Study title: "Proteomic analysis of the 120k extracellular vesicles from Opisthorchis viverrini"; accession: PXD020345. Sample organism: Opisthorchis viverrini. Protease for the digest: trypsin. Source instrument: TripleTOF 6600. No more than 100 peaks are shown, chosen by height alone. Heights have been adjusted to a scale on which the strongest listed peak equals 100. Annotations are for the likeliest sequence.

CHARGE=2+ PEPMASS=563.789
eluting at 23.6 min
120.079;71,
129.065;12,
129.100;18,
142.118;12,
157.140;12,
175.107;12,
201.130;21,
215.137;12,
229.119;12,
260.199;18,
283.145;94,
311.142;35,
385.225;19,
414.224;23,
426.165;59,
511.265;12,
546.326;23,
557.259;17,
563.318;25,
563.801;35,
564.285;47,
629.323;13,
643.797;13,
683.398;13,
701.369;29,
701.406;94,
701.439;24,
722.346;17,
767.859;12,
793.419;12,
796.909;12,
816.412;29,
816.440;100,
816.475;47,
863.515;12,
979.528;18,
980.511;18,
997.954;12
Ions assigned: {"260.199": "y2 +IK", "701.406": "y7", "816.440": "y8 +D", "979.528": "y9 +Y", "311.142": "b2 +FY", "426.165": "b3 +D", "683.398": "y7-H2O", "283.145": "a2", "120.079": "imm. F"}
Best hit: FYDPTSGVIK, probability 0.90
Modifications: none | Chemical formula: C53H79N11O16 | Share of listed intensity explained: 47% | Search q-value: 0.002 | Stretches of unproven order: P4-V8, I9-K10